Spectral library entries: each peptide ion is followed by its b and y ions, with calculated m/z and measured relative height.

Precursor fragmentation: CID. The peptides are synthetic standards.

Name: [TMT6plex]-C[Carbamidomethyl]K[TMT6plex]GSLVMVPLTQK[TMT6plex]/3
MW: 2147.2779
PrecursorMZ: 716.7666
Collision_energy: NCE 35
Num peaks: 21
376.276 6 y_1
408.263 12 y_5++
446.260 2 b_4++
457.797 2 y_6++
502.802 7 b_5++
504.334 6 y_2
552.336 27 b_6++
605.382 11 y_3
617.856 50 b_7++
667.390 100 b_8++
701.420 1 y_11++
772.459 4 b_10++
815.519 68 y_5
822.983 4 b_11++
887.012 2 b_12++
914.587 6 y_6
1045.628 6 y_7
1103.665 2 b_6
1144.696 2 y_8
1234.705 2 b_7
1333.774 7 b_8

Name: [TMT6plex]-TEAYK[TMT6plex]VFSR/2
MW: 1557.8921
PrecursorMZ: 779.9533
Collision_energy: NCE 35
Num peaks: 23
262.151 6 y_2
331.218 25 b_1
409.219 15 y_3
433.276 6 y_5++
460.260 100 b_2
508.288 28 y_4
514.808 7 y_6++
526.313 30 b_5++
531.298 26 b_3
550.327 85 y_7++
575.847 44 b_6++
614.848 18 y_8++
649.381 50 b_7++
692.897 83 b_8++
694.361 38 b_4
865.546 26 y_5
1028.609 33 y_6
1051.619 19 b_5
1099.646 74 y_7
1150.687 22 b_6
1228.689 37 y_8
1297.756 11 b_7
1384.788 49 b_8

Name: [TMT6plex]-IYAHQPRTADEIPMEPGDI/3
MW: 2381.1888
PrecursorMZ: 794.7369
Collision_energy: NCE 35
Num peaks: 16
357.710 2 b_4++
401.203 15 y_4
530.246 1 y_5
634.359 1 b_9++
661.286 4 y_6
691.873 7 b_10++
714.414 3 b_4
722.343 1 y_13++
756.394 16 b_11++
758.339 18 y_7
770.869 2 y_14++
812.936 56 b_12++
861.462 1 b_13++
871.423 1 y_8
926.982 13 b_14++
991.504 100 b_15++

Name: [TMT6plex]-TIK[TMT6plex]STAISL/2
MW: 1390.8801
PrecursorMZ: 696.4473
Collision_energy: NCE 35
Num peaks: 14
331.218 3 b_1
444.302 5 b_2
444.800 1 b_4++
495.323 21 b_5++
531.342 89 y_8++
587.384 100 b_7++
630.900 56 b_8++
801.560 2 b_3
888.592 1 b_4
948.593 4 y_7
989.640 1 b_5
1060.677 3 b_6
1061.677 5 y_8
1173.761 2 b_7

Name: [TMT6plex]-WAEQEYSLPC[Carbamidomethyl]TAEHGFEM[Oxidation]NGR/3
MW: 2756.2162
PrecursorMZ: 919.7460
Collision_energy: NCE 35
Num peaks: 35
416.250 7 b_1
482.209 14 y_8++
487.287 11 b_2
493.219 7 y_4
582.249 4 y_10++
616.329 21 b_3
622.261 7 y_5
632.772 7 y_11++
712.788 7 y_12++
744.388 29 b_4
761.314 100 y_13++
769.330 14 y_6
817.856 11 y_14++
826.351 54 y_7
861.372 11 y_15++
873.430 71 b_5
942.904 7 y_16++
963.410 29 y_8
966.443 32 b_14++
994.954 18 b_15++
1036.494 29 b_6
1068.488 14 b_16++
1092.453 18 y_9
1123.526 57 b_7
1133.010 25 b_17++
1163.490 14 y_10
1171.494 7 y_20++
1206.527 4 b_18++
1236.610 82 b_8
1263.549 4 b_19++
1264.537 18 y_11
1292.060 4 b_20++
1424.568 4 y_12
1521.621 43 y_13
1794.821 11 b_13

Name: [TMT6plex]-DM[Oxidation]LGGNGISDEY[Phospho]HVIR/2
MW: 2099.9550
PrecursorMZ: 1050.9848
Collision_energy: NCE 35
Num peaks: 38
345.197 23 b_1
387.271 4 y_3
492.233 4 b_2
524.330 9 y_4
605.317 11 b_3
606.276 3 y_9++
634.787 3 y_10++
662.338 8 b_4
691.809 1 y_11++
719.360 7 b_5
720.319 2 y_12++
748.830 4 y_13++
767.360 14 y_5
805.372 5 y_14++
833.402 10 b_6
857.853 10 b_13++
878.890 30 y_15++
890.424 8 b_7
896.403 57 y_6
907.387 4 b_14++
963.929 12 b_15++
1003.508 84 b_8
1011.430 100 y_7
1090.540 6 b_9
1098.462 25 y_8
1205.567 52 b_10
1211.546 7 y_9
1268.567 20 y_10
1334.610 10 b_11
1382.610 7 y_11
1439.631 11 y_12
1496.653 23 y_13
1577.639 6 b_12
1609.737 8 y_14
1714.698 3 b_13
1756.772 19 y_15
1813.767 4 b_14
1926.851 8 b_15

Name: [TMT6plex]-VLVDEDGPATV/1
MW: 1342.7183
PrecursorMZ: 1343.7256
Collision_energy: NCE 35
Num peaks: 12
442.323 6 b_2
541.391 10 b_3
656.418 39 b_4
785.461 13 b_5
803.342 1 y_8
900.488 100 b_6
902.410 1 y_9
957.509 20 b_7
1015.494 3 y_10
1054.562 2 b_8
1125.599 20 b_9
1226.647 23 b_10

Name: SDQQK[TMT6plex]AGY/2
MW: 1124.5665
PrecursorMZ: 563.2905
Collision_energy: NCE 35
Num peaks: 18
182.081 15 y_1
203.066 2 b_2
239.103 7 y_2
310.140 12 y_3
331.125 5 b_3
334.202 6 y_4++
398.232 2 y_5++
408.724 15 b_5++
444.243 47 b_6++
459.183 39 b_4
462.261 20 y_6++
472.754 100 b_7++
519.775 12 y_7++
667.398 19 y_4
795.456 12 y_5
816.441 33 b_5
887.478 11 b_6
944.500 16 b_7

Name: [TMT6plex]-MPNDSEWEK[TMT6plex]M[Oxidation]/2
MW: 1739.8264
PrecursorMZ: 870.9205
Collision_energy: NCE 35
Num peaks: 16
361.211 36 b_1
523.311 8 y_2
572.306 3 b_3
652.354 3 y_3
687.333 100 b_4
690.819 9 y_9++
774.365 25 b_5
788.398 63 b_9++
903.408 17 b_6
967.476 2 y_5
1054.508 59 y_6
1089.487 5 b_7
1169.535 3 y_7
1218.530 21 b_8
1283.578 1 y_8
1380.630 47 y_9

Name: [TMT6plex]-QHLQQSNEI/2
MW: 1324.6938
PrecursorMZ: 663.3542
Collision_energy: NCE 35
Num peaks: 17
358.229 2 b_1
368.719 2 b_4++
375.187 1 y_3
432.748 7 b_5++
462.219 1 y_4
476.264 4 b_6++
495.288 6 b_2
533.286 21 b_7++
590.278 6 y_5
597.807 100 b_8++
608.372 11 b_3
718.337 3 y_6
736.430 14 b_4
831.421 2 y_7
864.489 9 b_5
951.521 3 b_6
968.480 2 y_8

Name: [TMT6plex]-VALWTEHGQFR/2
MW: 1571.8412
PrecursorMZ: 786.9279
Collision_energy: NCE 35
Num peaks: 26
322.187 3 y_2
329.239 44 b_1
387.188 2 y_6++
400.276 56 b_2
450.246 1 y_3
507.267 22 y_4
513.360 51 b_3
530.752 22 y_8++
533.798 16 b_7++
562.309 8 b_8++
587.294 2 y_9++
622.812 9 y_10++
626.338 35 b_9++
644.326 100 y_5
699.439 44 b_4
773.369 18 y_6
800.487 17 b_5
874.417 49 y_7
929.529 76 b_6
1060.496 70 y_8
1066.588 12 b_7
1123.610 6 b_8
1173.580 27 y_9
1244.617 70 y_10
1251.668 6 b_9
1398.737 11 b_10

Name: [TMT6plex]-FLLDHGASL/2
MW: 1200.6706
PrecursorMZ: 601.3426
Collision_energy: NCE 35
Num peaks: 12
219.134 2 y_2
377.239 2 b_1
428.250 34 b_5++
456.761 95 b_6++
484.251 8 y_5
490.323 6 b_2
492.279 100 b_7++
535.795 60 b_8++
603.407 1 b_3
718.434 34 b_4
855.493 15 b_5
912.514 1 b_6